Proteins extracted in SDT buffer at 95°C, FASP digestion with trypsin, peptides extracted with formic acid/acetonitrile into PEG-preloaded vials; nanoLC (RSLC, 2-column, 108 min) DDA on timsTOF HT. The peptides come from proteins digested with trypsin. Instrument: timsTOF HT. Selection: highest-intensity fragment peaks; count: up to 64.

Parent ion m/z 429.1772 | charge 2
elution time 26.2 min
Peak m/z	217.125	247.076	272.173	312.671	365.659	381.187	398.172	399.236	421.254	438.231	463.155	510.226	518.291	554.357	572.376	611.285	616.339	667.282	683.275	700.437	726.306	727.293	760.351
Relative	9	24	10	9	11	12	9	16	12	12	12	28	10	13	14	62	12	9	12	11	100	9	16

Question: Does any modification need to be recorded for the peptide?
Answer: None.

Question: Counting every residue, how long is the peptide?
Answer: It contains 7 residues.

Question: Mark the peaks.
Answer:
| m/z | ion |
|---|---|
| 510.23 | y4 |
| 611.29 | y5 +T |
| 726.31 | y6 +D |
| 247.08 | b2 +MD |
| 463.16 | b4 +TD |

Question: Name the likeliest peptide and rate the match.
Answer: MDTDGYR
Posterior probability: 98%
Close rivals: nothing close

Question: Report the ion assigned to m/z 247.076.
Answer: Ion: b2. m/z: 247.076. Corresponds to the first 2 residues (MD), charge 1+.

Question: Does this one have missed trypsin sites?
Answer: No.

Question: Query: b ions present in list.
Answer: b2 and b4.